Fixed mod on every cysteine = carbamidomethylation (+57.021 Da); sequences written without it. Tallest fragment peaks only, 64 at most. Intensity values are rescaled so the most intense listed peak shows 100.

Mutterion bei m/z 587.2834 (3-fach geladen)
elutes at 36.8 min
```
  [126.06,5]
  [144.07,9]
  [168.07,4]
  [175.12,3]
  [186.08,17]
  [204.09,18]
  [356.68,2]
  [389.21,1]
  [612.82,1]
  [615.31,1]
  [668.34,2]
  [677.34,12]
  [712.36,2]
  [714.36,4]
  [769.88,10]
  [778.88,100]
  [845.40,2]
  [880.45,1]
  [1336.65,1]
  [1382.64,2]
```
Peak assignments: 175.12 = y1 +R; 389.21 = y3 +VD; 615.31 = y5 +PE; 712.36 = y6 +P; 356.68 = y6 2+; 880.45 = y8 +PA
Putative peptide: ET[HexNAc]RS[HexNAc]PAPPEVDR, probability 0.30
Neutral mass: 1758.828 Da

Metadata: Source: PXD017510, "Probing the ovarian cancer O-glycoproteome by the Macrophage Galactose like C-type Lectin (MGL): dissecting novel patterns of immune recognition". Biological source: Homo sapiens. Protease: trypsin. Run on Orbitrap Fusion, fragmented with HCD.